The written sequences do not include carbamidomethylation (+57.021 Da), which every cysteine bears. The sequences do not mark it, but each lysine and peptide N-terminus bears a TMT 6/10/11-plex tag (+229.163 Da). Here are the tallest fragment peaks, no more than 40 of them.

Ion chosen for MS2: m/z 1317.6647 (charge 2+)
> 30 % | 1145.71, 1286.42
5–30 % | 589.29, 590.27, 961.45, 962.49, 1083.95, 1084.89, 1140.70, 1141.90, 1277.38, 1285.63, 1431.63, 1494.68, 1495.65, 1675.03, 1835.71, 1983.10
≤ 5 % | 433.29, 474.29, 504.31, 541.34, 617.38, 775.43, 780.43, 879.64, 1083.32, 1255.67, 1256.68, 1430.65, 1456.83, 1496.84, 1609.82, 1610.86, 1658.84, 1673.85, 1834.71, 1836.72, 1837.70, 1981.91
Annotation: 433.29 is y2+ +GK | 504.31 is y3+ +A | 617.38 is y4+ +I | 780.43 is y5+ +Y | 879.64 is y6+ +V | 1140.70 is y9+ +GGF | 1255.67 is y10+ +D | 1673.85 is y14+ | 474.29 is b2+ +IM | 589.29 is b3+ +N(deam) | 775.43 is b5+ +GE | 961.45 is b7+ +AD | 1494.68 is b12+ | 590.27 is b3+ isotope | 962.49 is b7+ isotope
Candidates:
* IMN(deam)GEADAM(ox)SLDGGFVYIAGK 98%
Chemical formula: C110[13C]8H186N24[15N]2O37S2
Theoretical neutral mass: 2633.3123 Da
Precursor error: +1.0 ppm
Intensity explained: 26%
Bond coverage: 11 of 20
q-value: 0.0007
Protein match: Serotransferrin (TF, P02787)
Protein positions: 400-420
Organism: Homo sapiens
Neutral mass: 2633.315 Da
Order not fixed by the main ion series: I1-M2, G4-E5, A6-D7, A8-L11, G13-F15, G20-K21

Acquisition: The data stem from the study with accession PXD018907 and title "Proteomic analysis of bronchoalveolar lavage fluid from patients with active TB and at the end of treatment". The specimen is from Homo sapiens. Conditions of this sample: material: bronchoalveolar lavage fluid supernatant; mixed groups: active TB pretreatment and end of treatment in one TMT set; extract: albumin and IgG depleted, C18 StageTip fractionated peptides; fraction: fraction 3. The peptides come from proteins digested with trypsin. The peptide ions were fragmented by CID; the mass spectrometer was Orbitrap Fusion Lumos. The fragment scans are low resolution (about ±0.5 m/z).